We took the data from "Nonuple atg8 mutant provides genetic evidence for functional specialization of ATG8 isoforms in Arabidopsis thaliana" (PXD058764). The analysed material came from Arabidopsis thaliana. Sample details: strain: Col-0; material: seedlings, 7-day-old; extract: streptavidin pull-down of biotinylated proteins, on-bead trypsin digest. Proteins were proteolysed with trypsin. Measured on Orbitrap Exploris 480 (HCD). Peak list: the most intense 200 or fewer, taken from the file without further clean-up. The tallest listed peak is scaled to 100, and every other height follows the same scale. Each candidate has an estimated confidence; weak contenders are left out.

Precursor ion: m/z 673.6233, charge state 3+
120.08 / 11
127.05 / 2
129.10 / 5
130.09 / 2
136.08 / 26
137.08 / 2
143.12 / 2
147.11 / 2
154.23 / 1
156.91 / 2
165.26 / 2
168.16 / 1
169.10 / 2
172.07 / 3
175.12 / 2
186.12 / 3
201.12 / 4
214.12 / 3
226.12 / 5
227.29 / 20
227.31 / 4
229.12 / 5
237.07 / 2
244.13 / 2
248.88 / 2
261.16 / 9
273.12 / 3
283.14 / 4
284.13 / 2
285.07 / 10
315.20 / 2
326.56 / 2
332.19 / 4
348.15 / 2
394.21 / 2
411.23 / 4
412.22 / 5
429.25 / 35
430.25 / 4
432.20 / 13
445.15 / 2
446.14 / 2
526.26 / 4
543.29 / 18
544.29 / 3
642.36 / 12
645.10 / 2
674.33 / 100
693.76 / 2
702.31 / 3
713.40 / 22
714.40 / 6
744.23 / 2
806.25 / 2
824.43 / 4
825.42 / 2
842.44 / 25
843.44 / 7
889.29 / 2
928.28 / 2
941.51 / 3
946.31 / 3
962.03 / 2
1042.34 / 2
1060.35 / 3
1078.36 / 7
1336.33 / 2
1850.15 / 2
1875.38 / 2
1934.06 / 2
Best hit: YC[Methylthio]DGSSFTGNVEAVNPANK
Match probability: 99%
Chemical formula: C84H127N23O31S2; Precursor mass error: -1.4 ppm; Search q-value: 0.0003; Neutral mass: 2017.848 Da; Order not fixed by the main ion series: Y1-F7, T8-N10
Ions assigned:
m/z 120.08: imm F
m/z 129.10: y_1-H2O
m/z 130.09: y_1-NH3
m/z 136.08: imm Y
m/z 137.08: imm Y iso1
m/z 147.11: y_1
m/z 169.10: PA internal
m/z 172.07: GN internal
m/z 186.12: NV-CO internal
m/z 201.12: VE-CO internal
m/z 214.12: NV internal
m/z 229.12: VE internal
m/z 244.13: y_2-NH3
m/z 261.16: y_2
m/z 273.12: TGN internal
m/z 283.14: NPA internal
m/z 285.07: a_2
m/z 332.19: y_3
m/z 411.23: y_4-H2O
m/z 412.22: y_4-NH3
m/z 429.25: y_4
m/z 430.25: y_4 iso1
m/z 526.26: y_5-NH3
m/z 543.29: y_5
m/z 544.29: y_5 iso1
m/z 642.36: y_6
m/z 713.40: y_7
m/z 714.40: y_7 iso1
m/z 806.25: b_7
m/z 824.43: y_8-H2O
m/z 825.42: y_8-H2O iso1
m/z 842.44: y_8
m/z 843.44: y_8 iso1
m/z 889.29: b_8-H2O
m/z 941.51: y_9
m/z 946.31: b_9-H2O
m/z 1060.35: b_10-H2O
m/z 1078.36: b_10